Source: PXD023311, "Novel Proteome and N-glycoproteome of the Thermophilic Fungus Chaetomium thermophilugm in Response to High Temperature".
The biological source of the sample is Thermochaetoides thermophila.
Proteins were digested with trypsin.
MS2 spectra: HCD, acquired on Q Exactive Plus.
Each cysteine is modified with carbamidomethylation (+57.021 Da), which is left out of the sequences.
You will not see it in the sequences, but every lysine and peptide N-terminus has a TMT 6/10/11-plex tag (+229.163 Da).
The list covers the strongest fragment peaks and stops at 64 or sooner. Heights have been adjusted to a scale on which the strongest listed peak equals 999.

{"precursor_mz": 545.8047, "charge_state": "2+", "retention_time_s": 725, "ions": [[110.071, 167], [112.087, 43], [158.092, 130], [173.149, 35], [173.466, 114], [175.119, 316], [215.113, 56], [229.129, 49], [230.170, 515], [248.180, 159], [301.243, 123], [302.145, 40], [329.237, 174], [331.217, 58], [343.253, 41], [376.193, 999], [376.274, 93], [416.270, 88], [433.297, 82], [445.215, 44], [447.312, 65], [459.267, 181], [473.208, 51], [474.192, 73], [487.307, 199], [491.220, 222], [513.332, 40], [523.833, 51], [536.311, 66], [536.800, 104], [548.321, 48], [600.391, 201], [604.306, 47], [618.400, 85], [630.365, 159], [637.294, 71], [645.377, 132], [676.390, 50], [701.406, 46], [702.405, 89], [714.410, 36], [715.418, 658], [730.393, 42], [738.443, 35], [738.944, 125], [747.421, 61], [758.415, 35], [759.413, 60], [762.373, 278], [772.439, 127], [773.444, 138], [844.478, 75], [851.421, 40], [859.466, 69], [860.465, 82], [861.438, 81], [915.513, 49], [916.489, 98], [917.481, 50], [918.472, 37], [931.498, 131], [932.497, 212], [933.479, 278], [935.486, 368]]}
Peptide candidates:
1. VSALN(+0.98)GSGR	0.99
Mods: deamidation on N5
Formula: C42[13C]4H80N13[15N]O16
Error: -3.0 ppm
Bond coverage: 8 of 8
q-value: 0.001
Species: Chaetomium thermophilum
Order taken from the database: none
Explained peaks:
- 376.193: y4
- 715.418: b5
- 230.170: whole tag
- 175.119: y1
- 762.373: y8
- 491.220: y5
- 600.391: b4
- 487.307: b3
- 329.237: b1
- 158.092: y1-NH3
- 772.439: b6
- 301.243: a1
- 536.800: precursor-H2O++
- 916.489: b8
- 416.270: b2
- 474.192: y5-NH3
- 859.466: b7
- 215.113: y2-NH3
- 473.208: y5-H2O
- 604.306: y6
- 112.087: immonium R-NH3
- 302.145: y3-NH3